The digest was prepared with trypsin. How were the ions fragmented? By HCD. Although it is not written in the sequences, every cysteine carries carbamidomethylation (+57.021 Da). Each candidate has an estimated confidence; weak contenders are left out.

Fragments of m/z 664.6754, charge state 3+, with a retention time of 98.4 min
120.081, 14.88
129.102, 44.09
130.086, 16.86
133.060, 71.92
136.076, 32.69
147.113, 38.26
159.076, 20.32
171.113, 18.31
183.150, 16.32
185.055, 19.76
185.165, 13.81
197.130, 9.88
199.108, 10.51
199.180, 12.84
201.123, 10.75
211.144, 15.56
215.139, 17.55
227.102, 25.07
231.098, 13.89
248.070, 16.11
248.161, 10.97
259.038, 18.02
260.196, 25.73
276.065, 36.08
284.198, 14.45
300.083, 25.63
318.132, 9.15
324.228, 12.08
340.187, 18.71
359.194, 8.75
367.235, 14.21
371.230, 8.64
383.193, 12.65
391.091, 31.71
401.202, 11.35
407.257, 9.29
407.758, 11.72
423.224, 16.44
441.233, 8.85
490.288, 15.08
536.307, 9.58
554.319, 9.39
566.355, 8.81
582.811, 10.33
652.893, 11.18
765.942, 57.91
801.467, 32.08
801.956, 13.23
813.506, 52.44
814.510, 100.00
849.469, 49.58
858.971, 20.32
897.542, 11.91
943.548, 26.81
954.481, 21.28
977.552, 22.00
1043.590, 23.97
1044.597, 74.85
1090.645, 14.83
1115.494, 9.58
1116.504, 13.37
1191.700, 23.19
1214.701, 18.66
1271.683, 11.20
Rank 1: DCDAPELTIKPSYIELK - confident
PTMs: only the fixed ones; Elemental formula: C88H142N20O30S; Observed mass: 1991.004 Da; Order not fixed by the main ion series: D1-C2, P5-E6, I9-K10, P11-E15
Matched peaks:
* 147.113 = y1
* 260.196 = y2
* 849.469 = y7
* 1090.645 = y9
* 1191.700 = y10
* 652.893 = y11++
* 765.942 = y13++
* 801.467 = y14++
* 858.971 = y15++
* 276.065 = b2
* 391.091 = b3
* 129.102 = y1-H2O
* 130.086 = y1-NH3
* 371.230 = y3-H2O
* 248.070 = a2
* 340.187 = PEL internal
* 441.233 = PELT internal
* 554.319 = PELTI internal
* 136.076 = immonium Y